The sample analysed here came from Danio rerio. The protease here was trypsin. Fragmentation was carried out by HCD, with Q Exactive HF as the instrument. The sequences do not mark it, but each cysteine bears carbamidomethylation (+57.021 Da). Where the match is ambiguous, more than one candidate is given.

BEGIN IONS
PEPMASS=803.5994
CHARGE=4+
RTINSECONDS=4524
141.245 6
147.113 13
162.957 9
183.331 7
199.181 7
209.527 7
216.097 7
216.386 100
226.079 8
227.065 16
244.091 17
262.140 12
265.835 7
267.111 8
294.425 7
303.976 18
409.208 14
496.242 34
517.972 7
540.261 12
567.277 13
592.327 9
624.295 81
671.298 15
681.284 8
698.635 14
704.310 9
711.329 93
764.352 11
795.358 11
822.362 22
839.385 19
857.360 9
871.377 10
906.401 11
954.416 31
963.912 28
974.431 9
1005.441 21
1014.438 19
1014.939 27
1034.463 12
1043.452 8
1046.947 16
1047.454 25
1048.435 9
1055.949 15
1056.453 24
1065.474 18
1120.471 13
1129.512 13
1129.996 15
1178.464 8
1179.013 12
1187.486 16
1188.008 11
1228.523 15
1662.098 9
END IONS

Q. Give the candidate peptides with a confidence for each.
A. {"MTVAHMWFDNQIHEADTTEDQSGASFDK": "very strong"}

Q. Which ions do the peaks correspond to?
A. {"147.11": "y1", "262.14": "y2", "409.21": "y3", "496.24": "y4", "567.28": "y5", "624.30": "y6", "711.33": "y7", "839.39": "y8", "954.42": "y9", "1046.95": "y19^2", "540.26": "b5", "671.30": "b6", "681.28": "b11^2", "906.40": "b15^2", "963.91": "b16^2", "1014.44": "b17^2", "822.36": "y8-17", "1005.44": "b17-18^2", "1055.95": "b18-18^2", "1056.45": "b18-17^2", "1120.47": "b19-18^2", "216.10": "internal QS", "244.09": "internal DQ", "267.11": "internal HE", "1014.94": "b17^2 M+1", "1047.45": "y19^2 M+1"}

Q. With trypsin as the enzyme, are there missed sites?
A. No missed cleavages.